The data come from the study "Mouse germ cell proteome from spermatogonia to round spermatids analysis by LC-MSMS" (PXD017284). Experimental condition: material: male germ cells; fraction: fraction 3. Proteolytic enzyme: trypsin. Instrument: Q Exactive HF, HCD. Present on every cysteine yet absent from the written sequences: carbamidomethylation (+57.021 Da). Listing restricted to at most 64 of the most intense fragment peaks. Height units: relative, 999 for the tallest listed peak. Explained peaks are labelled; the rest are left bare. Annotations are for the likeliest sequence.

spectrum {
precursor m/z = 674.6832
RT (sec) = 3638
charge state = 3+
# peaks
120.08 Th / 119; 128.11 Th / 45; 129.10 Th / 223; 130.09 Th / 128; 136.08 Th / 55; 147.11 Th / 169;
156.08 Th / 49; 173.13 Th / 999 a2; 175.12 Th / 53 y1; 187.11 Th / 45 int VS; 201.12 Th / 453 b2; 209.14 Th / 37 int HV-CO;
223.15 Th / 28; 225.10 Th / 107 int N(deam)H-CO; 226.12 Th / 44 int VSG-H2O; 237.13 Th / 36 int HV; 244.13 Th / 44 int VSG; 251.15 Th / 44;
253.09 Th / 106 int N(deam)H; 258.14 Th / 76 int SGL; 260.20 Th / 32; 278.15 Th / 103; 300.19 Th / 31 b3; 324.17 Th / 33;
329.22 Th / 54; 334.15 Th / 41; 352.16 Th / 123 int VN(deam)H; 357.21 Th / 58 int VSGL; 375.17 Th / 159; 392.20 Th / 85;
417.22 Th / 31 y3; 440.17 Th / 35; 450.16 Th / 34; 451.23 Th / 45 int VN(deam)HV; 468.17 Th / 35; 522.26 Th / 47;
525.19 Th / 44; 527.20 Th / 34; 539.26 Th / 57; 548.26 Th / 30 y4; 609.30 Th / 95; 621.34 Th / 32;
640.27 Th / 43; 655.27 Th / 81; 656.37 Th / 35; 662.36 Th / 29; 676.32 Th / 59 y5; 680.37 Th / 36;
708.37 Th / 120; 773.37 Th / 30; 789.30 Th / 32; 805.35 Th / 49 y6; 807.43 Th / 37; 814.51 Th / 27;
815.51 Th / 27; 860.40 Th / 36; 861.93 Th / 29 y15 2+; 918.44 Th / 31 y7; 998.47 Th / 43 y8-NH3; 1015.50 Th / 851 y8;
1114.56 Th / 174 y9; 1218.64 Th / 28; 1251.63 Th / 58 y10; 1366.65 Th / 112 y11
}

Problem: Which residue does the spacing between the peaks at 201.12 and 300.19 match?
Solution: Gap 99.07: valine (V), residue mass 99.07.

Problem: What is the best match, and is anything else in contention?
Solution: TVVSGLVN(deam)HVPLEQMQNR
Estimated probability: 0.98
Other contenders: none

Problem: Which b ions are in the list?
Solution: b2 and b3.

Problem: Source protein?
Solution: Aminoacyl tRNA synthase complex-interacting multifunctional protein 1 (Aimp1, P31230), residues 186 to 203.